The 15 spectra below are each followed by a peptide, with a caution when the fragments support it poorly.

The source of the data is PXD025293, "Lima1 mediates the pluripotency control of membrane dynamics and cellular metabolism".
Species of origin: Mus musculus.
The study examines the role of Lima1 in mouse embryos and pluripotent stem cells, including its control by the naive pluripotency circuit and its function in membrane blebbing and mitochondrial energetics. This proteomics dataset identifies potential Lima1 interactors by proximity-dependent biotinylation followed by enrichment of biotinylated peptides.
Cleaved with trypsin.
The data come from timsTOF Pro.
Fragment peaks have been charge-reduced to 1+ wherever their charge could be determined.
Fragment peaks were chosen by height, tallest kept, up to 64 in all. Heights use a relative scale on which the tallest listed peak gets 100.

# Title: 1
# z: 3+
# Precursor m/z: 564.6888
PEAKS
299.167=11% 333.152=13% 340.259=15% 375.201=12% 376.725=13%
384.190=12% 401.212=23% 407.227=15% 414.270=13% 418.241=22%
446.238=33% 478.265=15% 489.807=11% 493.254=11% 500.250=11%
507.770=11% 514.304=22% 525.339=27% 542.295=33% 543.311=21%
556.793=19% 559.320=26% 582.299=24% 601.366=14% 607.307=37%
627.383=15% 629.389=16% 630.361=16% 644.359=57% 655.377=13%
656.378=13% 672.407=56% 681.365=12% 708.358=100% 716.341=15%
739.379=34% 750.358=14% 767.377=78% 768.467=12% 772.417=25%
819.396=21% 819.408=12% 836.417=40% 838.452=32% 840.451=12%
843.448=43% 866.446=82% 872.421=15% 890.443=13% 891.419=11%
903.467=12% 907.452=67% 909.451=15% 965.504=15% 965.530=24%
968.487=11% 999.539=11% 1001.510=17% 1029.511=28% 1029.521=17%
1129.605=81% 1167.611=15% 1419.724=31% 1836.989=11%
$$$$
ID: no peptide assigned

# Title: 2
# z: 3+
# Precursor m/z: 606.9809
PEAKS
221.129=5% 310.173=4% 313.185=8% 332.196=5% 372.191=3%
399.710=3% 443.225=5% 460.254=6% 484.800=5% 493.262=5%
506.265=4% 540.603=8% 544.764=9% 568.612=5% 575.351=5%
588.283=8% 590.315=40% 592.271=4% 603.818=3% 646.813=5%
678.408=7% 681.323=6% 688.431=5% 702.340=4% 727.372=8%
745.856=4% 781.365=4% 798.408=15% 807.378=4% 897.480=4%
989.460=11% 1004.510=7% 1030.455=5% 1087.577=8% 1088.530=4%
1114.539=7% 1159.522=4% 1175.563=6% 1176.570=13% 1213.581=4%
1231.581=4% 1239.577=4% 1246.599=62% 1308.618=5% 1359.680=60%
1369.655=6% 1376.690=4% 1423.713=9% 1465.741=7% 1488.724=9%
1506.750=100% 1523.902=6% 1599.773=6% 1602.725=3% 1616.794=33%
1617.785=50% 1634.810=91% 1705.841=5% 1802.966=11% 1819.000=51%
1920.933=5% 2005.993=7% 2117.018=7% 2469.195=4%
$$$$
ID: AIQFLASVC(cam)ERPHYK
Match probability: 99%
Modified residues: carbamidomethylation on C9
Precursor error: -2.1 ppm
Fragment assignments: 1506.750: y12 | 1634.810: y13 | 1246.599: y10 | 1359.680: y11 | 1617.785: y13-NH3 | 1616.794: y13-H2O | 989.460: y7 | 1488.724: y12-H2O | 544.764: y8++ | 588.283: y9++ | 313.185: b3 | 1175.563: y9 | 460.254: b4 | 443.225: b4-NH3 | 332.196: int(FLA) | 310.173: y2 | 1088.530: y8

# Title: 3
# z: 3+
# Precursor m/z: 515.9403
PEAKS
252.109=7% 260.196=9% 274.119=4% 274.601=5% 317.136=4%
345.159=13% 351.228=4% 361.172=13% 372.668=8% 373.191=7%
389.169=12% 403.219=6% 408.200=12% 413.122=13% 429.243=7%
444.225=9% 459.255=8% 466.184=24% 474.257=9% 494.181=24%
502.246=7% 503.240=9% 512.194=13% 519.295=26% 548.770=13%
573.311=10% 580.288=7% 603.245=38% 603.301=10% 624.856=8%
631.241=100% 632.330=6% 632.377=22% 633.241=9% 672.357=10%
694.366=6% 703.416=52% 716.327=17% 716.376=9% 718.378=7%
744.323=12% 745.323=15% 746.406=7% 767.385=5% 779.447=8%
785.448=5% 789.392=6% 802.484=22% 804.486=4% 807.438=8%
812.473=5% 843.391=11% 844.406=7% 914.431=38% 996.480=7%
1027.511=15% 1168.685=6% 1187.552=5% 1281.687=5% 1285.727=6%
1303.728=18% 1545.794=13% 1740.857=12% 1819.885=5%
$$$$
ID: (pyro)-EMGGHHIVALC(cam)VLK
Match probability: 70%
Fragment assignments: 631.241: b6 | 703.416: y6 | 914.431: b9 | 603.245: a6 | 519.295: y4 | 466.184: a5 | 494.181: b5 | 802.484: y7 | 632.377: y5 | 1303.728: y12 | 716.327: a7 | 1027.511: b10 | 345.159: int(ALC(cam)) | 1545.794: prec | 389.169: int(GGHH) | 744.323: b7 | 843.391: b8 | 260.196: y2 | 444.225: int(VALC(cam)) | 372.668: b7++ | 252.109: int(GGH) | 373.191: int(LC(cam)V) | 1187.552: b11 | 274.119: int(LC(cam))

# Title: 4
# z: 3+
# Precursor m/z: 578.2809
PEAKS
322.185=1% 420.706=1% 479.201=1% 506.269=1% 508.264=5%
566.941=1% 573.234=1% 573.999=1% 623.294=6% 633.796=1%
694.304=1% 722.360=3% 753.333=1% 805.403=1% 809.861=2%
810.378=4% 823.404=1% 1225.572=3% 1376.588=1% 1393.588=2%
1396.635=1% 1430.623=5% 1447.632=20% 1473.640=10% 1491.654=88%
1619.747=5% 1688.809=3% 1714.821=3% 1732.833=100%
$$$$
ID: LKPGYLEATVDWFR with a calcium ion in place of two protons (+37.947 Da) (unlocalised)
Match probability: 90%
Fragment assignments: 1732.833: prec | 1491.654: y12 | 1473.640: y12-H2O | 623.294: y4 | 1619.747: y13 | 508.264: y3 | 810.378: y13++ | 1225.572: b11 | 722.360: y5 | 1376.588: y11-H2O | 805.403: y6-H2O | 823.404: y6 | 322.185: y2

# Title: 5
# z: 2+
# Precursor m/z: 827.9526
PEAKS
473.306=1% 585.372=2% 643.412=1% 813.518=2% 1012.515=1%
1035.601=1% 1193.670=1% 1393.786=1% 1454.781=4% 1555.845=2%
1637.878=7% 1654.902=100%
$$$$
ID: VTFNSAAHNKPSLIR
Match probability: 90%
Modified residues: none
Precursor error: -2.7 ppm
Fragment assignments: 1654.902: prec | 1454.781: y13 | 585.372: y5 | 1555.845: y14 | 1035.601: y9 | 1193.670: y11

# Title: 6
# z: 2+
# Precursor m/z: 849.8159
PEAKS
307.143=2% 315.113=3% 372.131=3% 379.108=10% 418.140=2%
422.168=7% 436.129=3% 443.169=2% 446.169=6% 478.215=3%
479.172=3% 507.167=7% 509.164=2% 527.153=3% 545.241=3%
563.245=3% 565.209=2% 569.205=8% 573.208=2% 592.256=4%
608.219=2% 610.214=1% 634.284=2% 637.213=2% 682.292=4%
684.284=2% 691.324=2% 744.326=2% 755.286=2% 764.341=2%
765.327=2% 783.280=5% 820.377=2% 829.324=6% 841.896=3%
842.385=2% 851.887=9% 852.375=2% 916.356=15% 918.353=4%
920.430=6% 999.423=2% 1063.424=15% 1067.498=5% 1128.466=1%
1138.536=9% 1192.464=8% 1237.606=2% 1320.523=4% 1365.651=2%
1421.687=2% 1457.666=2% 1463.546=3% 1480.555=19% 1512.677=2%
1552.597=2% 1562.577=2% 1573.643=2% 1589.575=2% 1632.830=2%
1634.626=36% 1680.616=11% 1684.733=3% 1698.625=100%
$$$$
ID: M(ox)AC(cam)GAEFSMLM(diox)DC(cam)K
Match probability: 45%
Close rivals: M(ox)AC(cam)GAEFSM(diox)LMDC(cam)K (40%)
Fragment assignments under the best match: 1698.625: prec | 1480.555: y12 | 1063.424: y8 | 916.356: y7 | 379.108: b3 | 1192.464: y9 | 507.167: b5 | 422.168: y3 | 829.324: y6 | 783.280: b7 | 1320.523: y11 | 479.172: a5 | 315.113: b3-CH4SO | 436.129: b4 | 372.131: b4-CH4SO | 307.143: y2 | 755.286: a7 | 443.169: b5-CH4SO | 418.140: int(C(cam)GAE)

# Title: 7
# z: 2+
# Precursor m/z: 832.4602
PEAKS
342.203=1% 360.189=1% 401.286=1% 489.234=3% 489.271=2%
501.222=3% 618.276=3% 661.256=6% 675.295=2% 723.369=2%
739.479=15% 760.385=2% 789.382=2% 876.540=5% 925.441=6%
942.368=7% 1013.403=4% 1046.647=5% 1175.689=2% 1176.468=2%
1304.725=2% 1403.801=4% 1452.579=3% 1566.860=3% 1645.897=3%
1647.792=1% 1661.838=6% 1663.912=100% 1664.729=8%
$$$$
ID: PYVEEGLHPQIIIR
Match probability: 99%
Modified residues: none
Precursor error: -2.1 ppm
Fragment assignments: 1663.912: prec | 739.479: y6 | 925.441: b8 | 876.540: y7 | 1046.647: y9 | 1403.801: y12 | 618.276: b5 | 1566.860: y13 | 489.234: b4 | 1175.689: y10 | 675.295: b6 | 1304.725: y11 | 360.189: b3 | 401.286: y3

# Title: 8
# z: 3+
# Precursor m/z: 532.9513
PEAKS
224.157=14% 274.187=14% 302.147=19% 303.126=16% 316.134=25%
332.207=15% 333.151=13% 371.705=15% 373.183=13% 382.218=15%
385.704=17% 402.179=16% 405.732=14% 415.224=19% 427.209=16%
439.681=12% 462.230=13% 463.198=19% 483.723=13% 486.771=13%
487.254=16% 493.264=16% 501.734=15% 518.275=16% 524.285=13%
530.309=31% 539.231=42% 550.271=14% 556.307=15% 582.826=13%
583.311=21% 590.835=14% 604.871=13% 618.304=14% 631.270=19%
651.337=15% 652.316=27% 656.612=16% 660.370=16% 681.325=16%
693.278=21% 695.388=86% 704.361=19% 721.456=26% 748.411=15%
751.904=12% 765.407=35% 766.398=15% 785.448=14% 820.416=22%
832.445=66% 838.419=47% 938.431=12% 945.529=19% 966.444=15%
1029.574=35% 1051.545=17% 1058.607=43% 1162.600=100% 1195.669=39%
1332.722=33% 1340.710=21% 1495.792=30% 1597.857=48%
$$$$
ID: TYHHIIHLFYPR
Match probability: 99%
Modified residues: none
Precursor error: -2.5 ppm
Fragment assignments: 1162.600: b9 | 695.388: y5 | 832.445: y6 | 1058.607: y8 | 539.231: b4 | 1195.669: y9 | 765.407: b6 | 1332.722: y10 | 1495.792: y11 | 652.316: b5 | 945.529: y7 | 402.179: b3 | 748.411: y11++

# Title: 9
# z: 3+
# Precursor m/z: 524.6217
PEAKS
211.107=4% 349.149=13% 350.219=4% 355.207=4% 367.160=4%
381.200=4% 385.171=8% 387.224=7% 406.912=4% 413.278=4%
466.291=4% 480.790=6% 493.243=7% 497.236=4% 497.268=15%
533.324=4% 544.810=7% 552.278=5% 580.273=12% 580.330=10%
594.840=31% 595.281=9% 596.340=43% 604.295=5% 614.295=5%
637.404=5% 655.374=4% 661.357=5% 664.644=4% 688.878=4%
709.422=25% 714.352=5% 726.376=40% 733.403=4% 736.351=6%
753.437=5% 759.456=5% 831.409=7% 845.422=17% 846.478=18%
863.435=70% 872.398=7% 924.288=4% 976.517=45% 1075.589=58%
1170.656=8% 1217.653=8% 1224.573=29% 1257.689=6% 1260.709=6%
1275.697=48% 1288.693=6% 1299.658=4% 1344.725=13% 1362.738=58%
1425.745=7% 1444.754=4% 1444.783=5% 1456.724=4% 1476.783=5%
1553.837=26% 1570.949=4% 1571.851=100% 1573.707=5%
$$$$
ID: QVSS(-h2o)LVLHIEEAHK
Match probability: 65%
Close rivals: QVS(-h2o)SLVLHIEEAHK (25%)
Fragment assignments under the best match: 1571.851: prec | 863.435: y7 | 1075.589: y9 | 976.517: y8 | 596.340: b6 | 726.376: y6 | 594.840: y10++ | 709.422: b7 | 846.478: b8 | 845.422: y7-H2O | 497.268: b5 | 1344.725: y12 | 595.281: y5-H2O | 1170.656: y10-H2O | 1217.653: b11 | 544.810: b10++ | 1425.745: b13 | 1257.689: y11 | 1288.693: b12 | 211.107: b2-NH3 | 355.207: y3 | 367.160: b4-NH3 | 350.219: int(VLH)

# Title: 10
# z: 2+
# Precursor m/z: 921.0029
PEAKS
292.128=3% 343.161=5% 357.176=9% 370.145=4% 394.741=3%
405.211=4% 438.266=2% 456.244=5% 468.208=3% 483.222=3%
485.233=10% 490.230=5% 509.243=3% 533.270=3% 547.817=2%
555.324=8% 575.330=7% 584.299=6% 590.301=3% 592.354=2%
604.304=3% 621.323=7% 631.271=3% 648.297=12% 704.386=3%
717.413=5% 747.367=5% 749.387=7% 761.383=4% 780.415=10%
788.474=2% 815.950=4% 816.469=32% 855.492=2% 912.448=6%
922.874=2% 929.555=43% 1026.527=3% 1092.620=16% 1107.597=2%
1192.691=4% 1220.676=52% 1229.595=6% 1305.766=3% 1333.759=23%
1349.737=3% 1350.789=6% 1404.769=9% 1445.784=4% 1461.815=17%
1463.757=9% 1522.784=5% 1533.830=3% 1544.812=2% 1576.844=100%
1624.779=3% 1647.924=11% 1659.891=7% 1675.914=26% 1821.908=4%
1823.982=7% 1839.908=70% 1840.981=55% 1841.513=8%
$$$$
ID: LPINHQIIYQLQDVF
Match probability: 99%
Modified residues: none
Precursor error: +1.6 ppm
Fragment assignments: 1576.844: b13 | 1840.981: prec | 1220.676: b10 | 929.555: b8 | 816.469: b7 | 1675.914: b14 | 1333.759: b11 | 1461.815: b12 | 1092.620: b9 | 1647.924: a14 | 780.415: b13-NH3++ | 485.233: int(QLQD) | 357.176: int(LQD) | 621.323: y5 | 749.387: y6 | 575.330: b5 | 912.448: y7 | 343.161: int(QDV) | 456.244: int(LQDV) | 490.230: y4-H2O | 405.211: int(IYQ) | 1305.766: a11 | 292.128: int(YQ) | 604.304: y5-NH3 | 533.270: int(YQLQ) | 590.301: int(PINHQ) | 788.474: a7 | 438.266: b4

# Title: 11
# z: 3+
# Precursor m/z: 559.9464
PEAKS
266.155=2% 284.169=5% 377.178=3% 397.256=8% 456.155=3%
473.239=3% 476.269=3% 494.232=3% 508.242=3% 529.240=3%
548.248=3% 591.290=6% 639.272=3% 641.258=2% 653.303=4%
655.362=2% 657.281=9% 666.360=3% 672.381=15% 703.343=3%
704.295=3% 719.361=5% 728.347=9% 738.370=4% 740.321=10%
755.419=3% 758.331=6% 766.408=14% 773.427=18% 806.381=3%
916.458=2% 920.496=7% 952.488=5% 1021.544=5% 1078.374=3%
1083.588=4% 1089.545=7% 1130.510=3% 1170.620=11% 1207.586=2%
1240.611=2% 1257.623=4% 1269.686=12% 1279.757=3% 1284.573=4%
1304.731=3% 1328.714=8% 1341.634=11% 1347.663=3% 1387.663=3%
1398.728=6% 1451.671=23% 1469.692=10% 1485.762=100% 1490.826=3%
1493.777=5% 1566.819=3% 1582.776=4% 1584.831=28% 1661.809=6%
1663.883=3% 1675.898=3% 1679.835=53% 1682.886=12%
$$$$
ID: PSQTGGETFTFQIHK
Match probability: 90%
Modified residues: none
Precursor error: +0.9 ppm
Fragment assignments: 773.427: y6 | 672.381: y5 | 740.321: b8-H2O | 657.281: b7 | 397.256: y3 | 920.496: y7 | 758.331: b8 | 284.169: y2 | 1021.544: y8 | 738.370: y13-H2O++ | 755.419: y6-H2O | 1347.663: y12-H2O | 639.272: b7-H2O

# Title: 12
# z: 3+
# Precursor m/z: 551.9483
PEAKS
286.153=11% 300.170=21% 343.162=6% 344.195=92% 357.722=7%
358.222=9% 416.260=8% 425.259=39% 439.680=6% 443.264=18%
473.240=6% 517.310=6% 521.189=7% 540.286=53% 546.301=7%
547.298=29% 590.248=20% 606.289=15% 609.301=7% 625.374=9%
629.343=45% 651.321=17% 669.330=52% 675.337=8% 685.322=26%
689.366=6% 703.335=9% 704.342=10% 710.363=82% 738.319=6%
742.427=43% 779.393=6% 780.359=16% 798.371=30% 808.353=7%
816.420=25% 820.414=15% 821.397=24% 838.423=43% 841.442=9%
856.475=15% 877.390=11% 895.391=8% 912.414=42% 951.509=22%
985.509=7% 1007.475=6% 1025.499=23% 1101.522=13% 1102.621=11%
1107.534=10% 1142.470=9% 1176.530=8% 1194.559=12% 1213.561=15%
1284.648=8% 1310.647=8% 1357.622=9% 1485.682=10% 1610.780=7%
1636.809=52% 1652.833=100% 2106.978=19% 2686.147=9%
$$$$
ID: T(-h2o)FLVWINEEDHLR
Match probability: 85%
Modified residues: dehydration on T1
Precursor error: -4.8 ppm
Fragment assignments: 344.195: b3 | 540.286: y4 | 669.330: y5 | 629.343: b5 | 742.427: b6 | 912.414: y7 | 425.259: y3 | 798.371: y6 | 1025.499: y8 | 300.170: int(WI) | 443.264: b4 | 651.321: y5-H2O | 780.359: y6-H2O | 606.289: y9++ | 856.475: b7 | 1194.559: y9-NH3 | 286.153: int(VW) | 1310.647: y10 | 895.391: y7-NH3 | 985.509: b8

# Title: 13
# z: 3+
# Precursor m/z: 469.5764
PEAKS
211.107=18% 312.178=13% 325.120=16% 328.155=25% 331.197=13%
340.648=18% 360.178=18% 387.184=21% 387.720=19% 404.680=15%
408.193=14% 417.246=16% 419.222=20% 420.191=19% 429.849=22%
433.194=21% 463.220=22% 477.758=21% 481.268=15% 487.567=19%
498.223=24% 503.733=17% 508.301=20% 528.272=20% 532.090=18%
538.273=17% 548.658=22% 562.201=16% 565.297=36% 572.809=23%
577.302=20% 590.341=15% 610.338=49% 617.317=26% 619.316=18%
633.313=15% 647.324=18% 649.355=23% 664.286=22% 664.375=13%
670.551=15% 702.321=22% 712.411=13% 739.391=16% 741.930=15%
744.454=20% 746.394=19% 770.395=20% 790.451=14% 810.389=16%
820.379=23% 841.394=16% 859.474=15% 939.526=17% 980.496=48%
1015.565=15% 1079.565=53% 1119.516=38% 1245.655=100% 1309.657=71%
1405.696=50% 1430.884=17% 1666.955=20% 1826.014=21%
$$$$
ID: not identified

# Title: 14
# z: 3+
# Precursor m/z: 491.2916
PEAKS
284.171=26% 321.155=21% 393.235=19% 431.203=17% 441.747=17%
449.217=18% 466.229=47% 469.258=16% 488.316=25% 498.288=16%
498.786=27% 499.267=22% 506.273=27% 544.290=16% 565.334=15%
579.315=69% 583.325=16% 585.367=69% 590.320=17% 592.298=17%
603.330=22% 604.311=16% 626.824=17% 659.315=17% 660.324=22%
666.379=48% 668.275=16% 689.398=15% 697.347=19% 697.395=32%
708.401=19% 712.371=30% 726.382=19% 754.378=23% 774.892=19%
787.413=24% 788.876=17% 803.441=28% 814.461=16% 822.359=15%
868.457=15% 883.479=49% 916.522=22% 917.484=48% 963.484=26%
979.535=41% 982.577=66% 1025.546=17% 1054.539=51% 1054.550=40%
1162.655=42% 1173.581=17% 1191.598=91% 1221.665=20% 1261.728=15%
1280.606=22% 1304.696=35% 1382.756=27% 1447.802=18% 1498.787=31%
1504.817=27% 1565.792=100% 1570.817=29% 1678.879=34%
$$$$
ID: PIVFVLHTFLSAK
Match probability: 75%
Fragment assignments: 666.379: y6 | 1162.655: y10 | 803.441: y7 | 916.522: y8 | 1261.728: y11 | 565.334: y5

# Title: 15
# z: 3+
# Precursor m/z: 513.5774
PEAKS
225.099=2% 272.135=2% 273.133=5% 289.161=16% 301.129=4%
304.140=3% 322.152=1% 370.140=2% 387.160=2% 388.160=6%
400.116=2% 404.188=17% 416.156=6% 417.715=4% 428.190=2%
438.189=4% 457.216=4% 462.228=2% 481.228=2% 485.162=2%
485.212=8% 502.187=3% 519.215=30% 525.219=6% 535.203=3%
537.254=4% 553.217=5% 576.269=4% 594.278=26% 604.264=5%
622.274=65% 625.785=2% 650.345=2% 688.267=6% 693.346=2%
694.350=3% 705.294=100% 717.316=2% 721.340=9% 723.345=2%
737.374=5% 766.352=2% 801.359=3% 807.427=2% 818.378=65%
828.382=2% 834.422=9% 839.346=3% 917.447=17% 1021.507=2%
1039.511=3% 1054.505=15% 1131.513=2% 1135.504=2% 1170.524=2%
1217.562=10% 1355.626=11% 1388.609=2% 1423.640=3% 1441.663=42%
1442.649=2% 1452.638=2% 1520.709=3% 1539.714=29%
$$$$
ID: PSHYHVLWDDNR
Match probability: 99%
Modified residues: none
Precursor error: +2.7 ppm
Fragment assignments: 705.294: y5 | 622.274: b5 | 818.378: y6 | 1441.663: y11 | 519.215: y4 | 594.278: a5 | 917.447: y7 | 404.188: y3 | 289.161: y2 | 1054.505: y8 | 1217.562: y9 | 834.422: b7 | 721.340: b6 | 485.212: b4 | 688.267: y5-NH3 | 388.160: int(SHY) | 525.219: int(SHYH) | 604.264: b5-H2O | 273.133: int(HY-CO) | 301.129: int(HY) | 537.254: int(HYHV) | 417.715: b7++ | 457.216: a4 | 438.189: int(HYH) | 502.187: y4-NH3 | 1423.640: y11-H2O | 304.140: b3-H2O | 801.359: y6-NH3 | 225.099: int(SH) | 693.346: a6 | 272.135: y2-NH3 | 481.228: y11+++ | 625.785: b10++ | 387.160: y3-NH3 | 322.152: b3